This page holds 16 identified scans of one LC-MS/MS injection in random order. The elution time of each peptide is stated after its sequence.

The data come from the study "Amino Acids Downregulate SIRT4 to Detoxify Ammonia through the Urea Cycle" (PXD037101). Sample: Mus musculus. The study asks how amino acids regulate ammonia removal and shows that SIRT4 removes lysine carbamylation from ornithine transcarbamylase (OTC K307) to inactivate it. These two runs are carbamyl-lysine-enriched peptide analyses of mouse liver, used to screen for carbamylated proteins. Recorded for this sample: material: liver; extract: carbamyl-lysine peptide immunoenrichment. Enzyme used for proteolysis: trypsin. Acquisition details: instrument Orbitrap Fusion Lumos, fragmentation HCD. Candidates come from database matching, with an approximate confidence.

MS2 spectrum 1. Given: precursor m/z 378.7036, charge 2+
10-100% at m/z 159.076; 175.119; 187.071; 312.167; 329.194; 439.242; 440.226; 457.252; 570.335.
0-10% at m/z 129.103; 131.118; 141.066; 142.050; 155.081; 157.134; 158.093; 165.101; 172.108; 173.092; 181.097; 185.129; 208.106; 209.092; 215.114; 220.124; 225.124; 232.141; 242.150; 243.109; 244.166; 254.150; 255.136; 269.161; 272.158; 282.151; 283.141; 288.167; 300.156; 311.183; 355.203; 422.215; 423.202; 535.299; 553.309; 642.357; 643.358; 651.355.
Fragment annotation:
175.119: y1 +R
232.141: y2 +G
329.194: y3 +P
457.252: y4 +Q
570.335: y5 +L
187.071: b2 +DA
300.156: b3 +L
158.093: y1-NH3
215.114: y2-NH3
311.183: y3-H2O
312.167: y3-NH3
439.242: y4-H2O
440.226: y4-NH3
553.309: y5-NH3
159.076: a2
272.158: a3
155.081: internal PG
157.134: internal AL-CO
185.129: internal AL
242.150: internal LQ
283.141: internal QPG
Ranking:
#1 DALQPGR (confidence 0.99)
Retention time: 16.6 min

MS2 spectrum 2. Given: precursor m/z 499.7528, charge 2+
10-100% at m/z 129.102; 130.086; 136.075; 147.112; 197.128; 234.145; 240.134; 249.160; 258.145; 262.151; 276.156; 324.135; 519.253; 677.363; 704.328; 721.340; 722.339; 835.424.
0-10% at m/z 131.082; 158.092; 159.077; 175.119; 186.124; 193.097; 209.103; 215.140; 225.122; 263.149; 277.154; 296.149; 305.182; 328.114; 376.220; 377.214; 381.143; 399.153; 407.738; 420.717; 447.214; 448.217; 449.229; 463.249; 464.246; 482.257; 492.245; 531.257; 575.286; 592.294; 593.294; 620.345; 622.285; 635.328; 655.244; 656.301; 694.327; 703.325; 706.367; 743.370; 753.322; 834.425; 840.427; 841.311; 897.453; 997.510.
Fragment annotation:
147.112: y1 +K
492.245: y4 +DMV
620.345: y5 +K
677.363: y6 +G
840.427: y7 +Y
420.717: y7²⁺
897.453: y8 +G
449.229: y8²⁺
159.077: b2 +TG
622.285: b6
753.322: b7 +M
129.102: y1-H2O
130.086: y1-NH3
131.082: a2
136.075: imm Y
Ranking:
#1 TGYGKDMVK (confidence 0.99)
Probably mixed in: YIEESAASK (2+, m/z 499.25): y2 234.145, b2 277.154, y3 305.182, y4 376.220, y5 463.249, y6 592.294, y7 721.340, y8 834.425
Retention time: 17.0 min

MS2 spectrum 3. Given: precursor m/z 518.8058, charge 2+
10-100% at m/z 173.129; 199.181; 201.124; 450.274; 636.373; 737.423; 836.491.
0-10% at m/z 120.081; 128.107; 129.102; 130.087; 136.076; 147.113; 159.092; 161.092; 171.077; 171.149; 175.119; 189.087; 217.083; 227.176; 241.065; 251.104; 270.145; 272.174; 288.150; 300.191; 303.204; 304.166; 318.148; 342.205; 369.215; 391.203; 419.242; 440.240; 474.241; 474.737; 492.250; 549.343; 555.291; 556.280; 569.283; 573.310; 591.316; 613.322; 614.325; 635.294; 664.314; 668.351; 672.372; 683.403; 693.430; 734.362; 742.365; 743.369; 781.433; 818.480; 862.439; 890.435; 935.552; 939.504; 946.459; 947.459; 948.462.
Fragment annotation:
147.113: y1 +K
303.204: y3 +GV
450.274: y4 +F
549.343: y5 +V
636.373: y6 +S
737.423: y7 +T
369.215: y7²⁺
836.491: y8 +V
935.552: y9 +V
201.124: b2 +TV
300.191: b3 +V
129.102: y1-H2O
130.087: y1-NH3
818.480: y8-H2O
173.129: a2
161.092: internal TS-CO
171.077: internal TS-H2O
189.087: internal TS
304.166: internal VFG
120.081: imm F
Ranking:
#1 TVVTSVFGVK (confidence 0.99)
Probably mixed in: ILTDYGFEGHPFR (3+, m/z 517.92): y1 175.119, b2 227.176, y3 419.242, y5 613.322, y6 742.365, y8 946.459
Retention time: 37.2 min

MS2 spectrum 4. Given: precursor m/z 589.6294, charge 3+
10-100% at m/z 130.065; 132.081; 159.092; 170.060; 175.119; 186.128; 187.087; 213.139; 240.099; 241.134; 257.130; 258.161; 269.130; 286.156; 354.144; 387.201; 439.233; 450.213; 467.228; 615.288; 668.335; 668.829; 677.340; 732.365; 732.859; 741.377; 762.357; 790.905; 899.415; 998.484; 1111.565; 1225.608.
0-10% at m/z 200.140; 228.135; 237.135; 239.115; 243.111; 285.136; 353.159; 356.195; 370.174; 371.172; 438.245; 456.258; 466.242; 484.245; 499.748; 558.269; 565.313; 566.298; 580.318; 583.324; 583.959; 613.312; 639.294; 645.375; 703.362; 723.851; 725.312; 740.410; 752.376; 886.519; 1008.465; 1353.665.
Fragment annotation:
175.119: y1 +R
387.201: y3 +PD
558.269: y5 +GN
615.288: y6 +G
762.357: y7 +F
899.415: y8 +H
450.213: y8²⁺
998.484: y9 +V
499.748: y9²⁺
1111.565: y10 +I
1225.608: y11 +N
613.312: y11²⁺
1353.665: y12 +Q
677.340: y12²⁺
741.377: y13²⁺ +Q
790.905: y14²⁺ +V
286.156: b2 +WV
370.174: y3-NH3
668.335: y12-H2O²⁺
668.829: y12-NH3²⁺
732.365: y13-H2O²⁺
732.859: y13-NH3²⁺
639.294: b5-NH3
752.376: b6-NH3
258.161: a2
583.959: parent-NH3³⁺
200.140: internal VQ-CO
228.135: internal VQ
237.135: internal VH
243.111: internal QN
285.136: internal HF
356.195: internal VQQ
371.172: internal QQN
159.092: imm W
Ranking:
#1 WVQQNIVHFGGNPDR (confidence 0.99)
Retention time: 33.9 min

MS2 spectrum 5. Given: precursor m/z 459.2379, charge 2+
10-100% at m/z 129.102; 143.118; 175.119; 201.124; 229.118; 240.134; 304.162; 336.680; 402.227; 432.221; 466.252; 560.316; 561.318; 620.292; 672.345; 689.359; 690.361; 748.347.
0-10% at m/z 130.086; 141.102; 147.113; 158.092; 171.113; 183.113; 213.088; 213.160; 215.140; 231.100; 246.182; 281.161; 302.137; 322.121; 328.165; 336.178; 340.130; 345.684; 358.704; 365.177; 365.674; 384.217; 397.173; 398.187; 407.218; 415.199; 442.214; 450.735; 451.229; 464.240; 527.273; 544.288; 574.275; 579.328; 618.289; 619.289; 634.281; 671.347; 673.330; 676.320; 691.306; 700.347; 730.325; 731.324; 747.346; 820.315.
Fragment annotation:
175.119: y1 +R
304.162: y2 +E
432.221: y3 +Q
560.316: y4 +K
689.359: y5 +E
229.118: b2 +DL
158.092: y1-NH3
671.347: y5-H2O
336.178: y5-H2O²⁺
201.124: a2
Ranking:
#1 DLEKQER (confidence 0.98)
Retention time: 8.2 min

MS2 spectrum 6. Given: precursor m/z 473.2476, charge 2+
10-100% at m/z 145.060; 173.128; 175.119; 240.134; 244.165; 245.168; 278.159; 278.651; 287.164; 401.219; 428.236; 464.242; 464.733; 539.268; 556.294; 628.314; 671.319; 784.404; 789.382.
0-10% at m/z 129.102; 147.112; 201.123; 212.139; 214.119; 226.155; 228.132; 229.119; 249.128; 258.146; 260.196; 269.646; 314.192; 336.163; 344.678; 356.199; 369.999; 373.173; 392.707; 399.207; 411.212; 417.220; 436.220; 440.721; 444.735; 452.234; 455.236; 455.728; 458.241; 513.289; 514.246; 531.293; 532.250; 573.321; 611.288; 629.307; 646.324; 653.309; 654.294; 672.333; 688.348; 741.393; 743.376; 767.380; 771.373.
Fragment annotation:
175.119: y1 +R
573.321: y4 +QNR
287.164: y4²⁺
688.348: y5 +D
344.678: y5²⁺
401.219: y6²⁺ +L
444.735: y7²⁺ +S
145.060: b2 +GS
258.146: b3 +L
373.173: b4 +D
771.373: b7 +QNR
314.192: y2-NH3
428.236: y3-NH3
556.294: y4-NH3
278.651: y4-NH3²⁺
671.319: y5-NH3
336.163: y5-NH3²⁺
784.404: y6-NH3
392.707: y6-NH3²⁺
436.220: y7-NH3²⁺
240.134: b3-H2O
743.376: a7
464.242: parent-H2O²⁺
464.733: parent-NH3²⁺
173.128: internal SL-CO
201.123: internal SL
229.119: internal LD
399.207: internal QNR
Ranking:
#1 GSLDQNRR (confidence 0.99)
Retention time: 0.0 min

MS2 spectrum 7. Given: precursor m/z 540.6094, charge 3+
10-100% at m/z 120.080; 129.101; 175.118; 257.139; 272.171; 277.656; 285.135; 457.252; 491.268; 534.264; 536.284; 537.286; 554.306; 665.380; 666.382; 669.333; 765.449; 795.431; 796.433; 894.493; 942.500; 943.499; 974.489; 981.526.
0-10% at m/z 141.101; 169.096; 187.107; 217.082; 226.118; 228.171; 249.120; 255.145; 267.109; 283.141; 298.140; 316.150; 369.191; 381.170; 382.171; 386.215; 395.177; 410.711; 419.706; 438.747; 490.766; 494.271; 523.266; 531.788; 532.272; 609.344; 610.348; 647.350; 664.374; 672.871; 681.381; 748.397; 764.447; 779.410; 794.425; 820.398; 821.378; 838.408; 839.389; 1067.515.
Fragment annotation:
175.118: y1 +R
272.171: y2 +P
386.215: y3 +N
457.252: y4 +A
554.306: y5 +P
277.656: y5²⁺
669.333: y6 +D
228.171: b2 +VK
494.271: b4 +EH
838.408: b7 +QES
419.706: b7²⁺
255.145: y2-NH3
369.191: y3-NH3
820.398: b7-H2O
821.378: b7-NH3
283.141: internal PAN
298.140: internal SLD-H2O
316.150: internal SLD
523.266: internal KEHQ
Ranking:
#1 VKEHQESLDPANPR (confidence 0.99)
Retention time: 17.0 min

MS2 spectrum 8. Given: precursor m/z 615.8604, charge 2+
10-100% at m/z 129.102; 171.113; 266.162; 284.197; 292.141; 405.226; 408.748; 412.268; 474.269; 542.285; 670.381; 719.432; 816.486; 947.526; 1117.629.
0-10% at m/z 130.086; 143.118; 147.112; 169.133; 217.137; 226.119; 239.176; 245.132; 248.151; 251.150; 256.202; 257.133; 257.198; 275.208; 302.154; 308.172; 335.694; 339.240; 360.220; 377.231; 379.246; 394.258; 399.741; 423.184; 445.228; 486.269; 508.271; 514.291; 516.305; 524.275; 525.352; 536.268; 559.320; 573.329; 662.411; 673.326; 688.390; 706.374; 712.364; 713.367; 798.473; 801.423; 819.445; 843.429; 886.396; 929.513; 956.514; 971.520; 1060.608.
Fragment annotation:
147.112: y1 +K
275.208: y2 +K
412.268: y3 +H
525.352: y4 +I
662.411: y5 +H
719.432: y6 +G
360.220: y6²⁺
816.486: y7 +P
408.748: y7²⁺
947.526: y8 +M
474.269: y8²⁺
1060.608: y9 +I
1117.629: y10 +G
559.320: y10²⁺
171.113: b2 +IG
284.197: b3 +I
706.374: b7
956.514: b9 +IH
129.102: y1-H2O
130.086: y1-NH3
257.198: y2-H2O
394.258: y3-H2O
143.118: a2
256.202: a3
217.137: internal IM-CO
245.132: internal IM
251.150: internal HI
266.162: internal HK
292.141: internal PGH
302.154: internal GIM
308.172: internal GHI
379.246: internal IHK
405.226: internal PGHI
423.184: internal MPGH
445.228: internal GHIH
516.305: internal HIHK
542.285: internal PGHIH
670.381: internal PGHIHK
Ranking:
#1 IGIMPGHIHKK (confidence 0.99)
Retention time: 17.0 min

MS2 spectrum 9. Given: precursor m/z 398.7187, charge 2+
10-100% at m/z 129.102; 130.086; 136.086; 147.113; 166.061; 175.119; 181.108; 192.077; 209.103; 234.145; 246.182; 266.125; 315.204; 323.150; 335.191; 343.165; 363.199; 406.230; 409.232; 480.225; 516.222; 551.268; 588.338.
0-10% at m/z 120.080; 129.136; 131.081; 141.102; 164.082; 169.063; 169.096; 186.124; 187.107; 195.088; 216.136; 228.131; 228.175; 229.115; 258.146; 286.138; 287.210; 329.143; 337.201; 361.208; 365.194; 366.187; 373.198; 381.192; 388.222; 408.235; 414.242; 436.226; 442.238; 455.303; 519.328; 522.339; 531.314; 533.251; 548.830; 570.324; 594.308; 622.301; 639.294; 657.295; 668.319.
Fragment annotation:
147.113: y1 +K
246.182: y2 +V
361.208: y3 +D
531.314: y5 +GI
588.338: y6 +G
363.199: y7²⁺ +H
209.103: b2 +AH
266.125: b3 +G
323.150: b4 +G
436.226: b5 +I
129.102: y1-H2O
130.086: y1-NH3
570.324: y6-H2O
533.251: b6-H2O
181.108: a2
408.235: a5
195.088: internal HG
286.138: internal GID
365.194: internal HGGI
Ranking:
#1 AHGGIDVK (confidence 0.99)
Retention time: 12.0 min

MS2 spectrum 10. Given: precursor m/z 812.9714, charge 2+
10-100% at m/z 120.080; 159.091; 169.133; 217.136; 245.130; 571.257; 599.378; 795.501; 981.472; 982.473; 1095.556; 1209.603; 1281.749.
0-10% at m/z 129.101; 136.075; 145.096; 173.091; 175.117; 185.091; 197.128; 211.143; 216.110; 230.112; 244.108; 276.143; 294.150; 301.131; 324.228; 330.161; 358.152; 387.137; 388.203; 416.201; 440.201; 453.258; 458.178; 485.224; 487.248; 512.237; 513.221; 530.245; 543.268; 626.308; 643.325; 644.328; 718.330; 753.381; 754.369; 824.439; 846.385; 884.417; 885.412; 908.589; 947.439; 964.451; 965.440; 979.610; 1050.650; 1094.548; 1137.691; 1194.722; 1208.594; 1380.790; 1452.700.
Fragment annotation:
599.378: y5
795.501: y7 +PV
908.589: y8 +L
979.610: y9 +A
1050.650: y10 +A
1137.691: y11 +S
1194.722: y12 +G
1281.749: y13 +S
1380.790: y14 +V
245.130: b2 +LM
129.101: y1-H2O
217.136: a2
230.112: internal SAA
324.228: internal PLL
Ranking:
#1 LMVSGSAALPVPLLEK (confidence 0.99)
Retention time: 50.7 min

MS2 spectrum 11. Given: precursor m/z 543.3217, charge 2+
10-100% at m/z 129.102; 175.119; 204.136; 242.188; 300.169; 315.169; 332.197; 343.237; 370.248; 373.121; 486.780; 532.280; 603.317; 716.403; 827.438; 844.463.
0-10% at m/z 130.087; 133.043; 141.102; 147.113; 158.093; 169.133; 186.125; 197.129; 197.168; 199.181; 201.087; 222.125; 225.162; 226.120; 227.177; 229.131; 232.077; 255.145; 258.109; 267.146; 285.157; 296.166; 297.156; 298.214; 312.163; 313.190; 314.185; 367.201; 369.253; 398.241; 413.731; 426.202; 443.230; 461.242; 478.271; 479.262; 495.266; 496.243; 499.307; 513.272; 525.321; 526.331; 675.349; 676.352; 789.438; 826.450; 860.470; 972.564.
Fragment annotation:
147.113: y1 +K
204.136: y2 +G
332.197: y3 +Q
461.242: y4 +E
532.280: y5 +A
603.317: y6 +A
716.403: y7 +L
844.463: y8 +Q
972.564: y9 +K
486.780: y9²⁺
242.188: b2 +LK
370.248: b3 +Q
129.102: y1-H2O
130.087: y1-NH3
186.125: y2-H2O
314.185: y3-H2O
315.169: y3-NH3
443.230: y4-H2O
826.450: y8-H2O
827.438: y8-NH3
413.731: y8-H2O²⁺
478.271: y9-NH3²⁺
225.162: b2-NH3
313.190: internal QLA
Ranking:
#1 LKQLAAEQGK (confidence 0.99)
Retention time: 15.2 min

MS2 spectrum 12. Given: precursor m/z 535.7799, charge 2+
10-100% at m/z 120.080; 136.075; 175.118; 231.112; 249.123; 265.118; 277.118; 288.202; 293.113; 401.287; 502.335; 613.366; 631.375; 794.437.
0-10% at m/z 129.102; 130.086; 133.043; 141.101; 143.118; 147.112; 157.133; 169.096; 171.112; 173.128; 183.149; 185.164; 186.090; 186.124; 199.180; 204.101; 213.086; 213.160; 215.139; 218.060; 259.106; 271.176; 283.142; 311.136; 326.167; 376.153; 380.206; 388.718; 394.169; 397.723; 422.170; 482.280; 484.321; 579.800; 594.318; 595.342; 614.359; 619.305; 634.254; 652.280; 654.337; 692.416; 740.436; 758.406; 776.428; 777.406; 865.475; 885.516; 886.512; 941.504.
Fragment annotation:
175.118: y1 +R
288.202: y2 +L
401.287: y3 +L
502.335: y4 +T
631.375: y5 +E
794.437: y6 +Y
397.723: y6²⁺
941.504: y7 +F
277.118: b2 +EF
271.176: y2-NH3
484.321: y4-H2O
613.366: y5-H2O
776.428: y6-H2O
777.406: y6-NH3
388.718: y6-H2O²⁺
259.106: b2-H2O
422.170: b3-H2O
249.123: a2
215.139: internal TL
265.118: internal YE-CO
283.142: internal FY-CO
293.113: internal YE
311.136: internal FY
120.080: imm F
136.075: imm Y
Ranking:
#1 EFYETLLR (confidence 0.99)
Retention time: 40.8 min

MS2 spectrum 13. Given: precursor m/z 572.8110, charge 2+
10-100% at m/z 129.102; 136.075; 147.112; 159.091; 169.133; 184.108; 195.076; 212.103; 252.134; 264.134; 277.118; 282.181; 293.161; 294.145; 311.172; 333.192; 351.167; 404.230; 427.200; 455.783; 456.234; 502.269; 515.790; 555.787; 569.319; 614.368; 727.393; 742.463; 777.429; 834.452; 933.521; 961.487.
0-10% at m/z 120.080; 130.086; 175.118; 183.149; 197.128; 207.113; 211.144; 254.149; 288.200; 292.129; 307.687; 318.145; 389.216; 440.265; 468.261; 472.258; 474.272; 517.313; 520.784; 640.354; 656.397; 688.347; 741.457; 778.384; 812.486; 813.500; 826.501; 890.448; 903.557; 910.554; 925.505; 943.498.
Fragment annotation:
147.112: y1 +K
333.192: y2 +W
404.230: y3 +A
517.313: y4 +L
614.368: y5 +P
307.687: y5²⁺
777.429: y6 +Y
389.216: y6²⁺
834.452: y7 +G
933.521: y8 +V
515.790: y9²⁺ +P
212.103: b2 +NP
311.172: b3 +V
129.102: y1-H2O
130.086: y1-NH3
195.076: b2-NH3
293.161: b3-H2O
294.145: b3-NH3
351.167: b4-NH3
184.108: a2
169.133: internal PV-CO
183.149: internal PL-CO
197.128: internal PV
211.144: internal PL
254.149: internal PVG
282.181: internal PLA
318.145: internal GYP
468.261: internal PLAW
136.075: imm Y
159.091: imm W
Ranking:
#1 NPVGYPLAWK (confidence 0.99)
Retention time: 38.3 min

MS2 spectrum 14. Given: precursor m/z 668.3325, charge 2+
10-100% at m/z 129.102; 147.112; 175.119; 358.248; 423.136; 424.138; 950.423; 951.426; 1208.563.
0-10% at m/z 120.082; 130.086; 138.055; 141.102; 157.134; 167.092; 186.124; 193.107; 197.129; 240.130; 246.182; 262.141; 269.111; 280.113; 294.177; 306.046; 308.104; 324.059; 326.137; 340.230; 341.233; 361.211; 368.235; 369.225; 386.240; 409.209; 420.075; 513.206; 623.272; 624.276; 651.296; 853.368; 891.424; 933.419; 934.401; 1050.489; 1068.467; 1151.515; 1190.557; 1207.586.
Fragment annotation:
175.119: y1 +R
853.368: y7
950.423: y8 +P
186.124: b2 +KG
386.240: b4 +TV
368.235: b4-H2O
358.248: a4
Ranking:
#1 KGTVPTEMSTER (confidence 0.99)
Retention time: 18.8 min

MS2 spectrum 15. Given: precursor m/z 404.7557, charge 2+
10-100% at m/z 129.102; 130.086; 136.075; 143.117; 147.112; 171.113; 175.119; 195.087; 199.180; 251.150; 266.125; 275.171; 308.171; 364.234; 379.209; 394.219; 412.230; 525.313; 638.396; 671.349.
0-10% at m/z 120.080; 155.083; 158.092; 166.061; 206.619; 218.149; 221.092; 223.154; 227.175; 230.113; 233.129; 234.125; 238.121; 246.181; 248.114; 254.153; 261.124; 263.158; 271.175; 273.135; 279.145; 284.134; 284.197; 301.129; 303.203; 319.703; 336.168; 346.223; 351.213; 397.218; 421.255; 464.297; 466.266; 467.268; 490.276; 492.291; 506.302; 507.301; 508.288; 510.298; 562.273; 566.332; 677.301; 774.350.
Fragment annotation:
147.112: y1 +K
218.149: y2 +A
275.171: y3 +G
412.230: y4 +H
206.619: y4²⁺
525.313: y5 +I
263.158: y5²⁺
638.396: y6 +I
319.703: y6²⁺
171.113: b2 +GL
284.197: b3 +I
129.102: y1-H2O
130.086: y1-NH3
394.219: y4-H2O
508.288: y5-NH3
143.117: a2
195.087: internal HG
199.180: internal LI-CO
223.154: internal IH-CO
227.175: internal LI
251.150: internal IH
266.125: internal HGA
308.171: internal IHG
364.234: internal IIH
379.209: internal IHGA
421.255: internal IIHG
Ranking:
#1 GLIIHGAK (confidence 0.98)
Retention time: 18.1 min

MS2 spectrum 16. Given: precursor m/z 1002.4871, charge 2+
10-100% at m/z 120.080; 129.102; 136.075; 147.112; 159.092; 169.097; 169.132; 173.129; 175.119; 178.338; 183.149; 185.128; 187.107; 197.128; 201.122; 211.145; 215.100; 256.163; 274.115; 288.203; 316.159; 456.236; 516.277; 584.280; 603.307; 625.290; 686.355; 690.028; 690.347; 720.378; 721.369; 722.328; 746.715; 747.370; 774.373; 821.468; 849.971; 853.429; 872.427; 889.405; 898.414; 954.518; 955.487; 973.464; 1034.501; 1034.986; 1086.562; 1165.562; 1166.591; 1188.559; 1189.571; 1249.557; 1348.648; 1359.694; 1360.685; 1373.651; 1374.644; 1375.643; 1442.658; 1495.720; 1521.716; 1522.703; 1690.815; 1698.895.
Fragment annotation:
175.119: y1 +R
288.203: y2 +L
603.307: y5 +GEE
774.373: y7 +GN
889.405: y8 +D
1188.559: y10 +WI
1374.644: y11 +W
1521.716: y12 +F
201.122: b2 +LS
173.129: a2
120.080: imm F
159.092: imm W
1189.571: y10 M+1
1375.643: y11 M+1
Ranking:
#1 LSNPAFWWIDGNGEELR (confidence 0.99)
Retention time: 54.3 min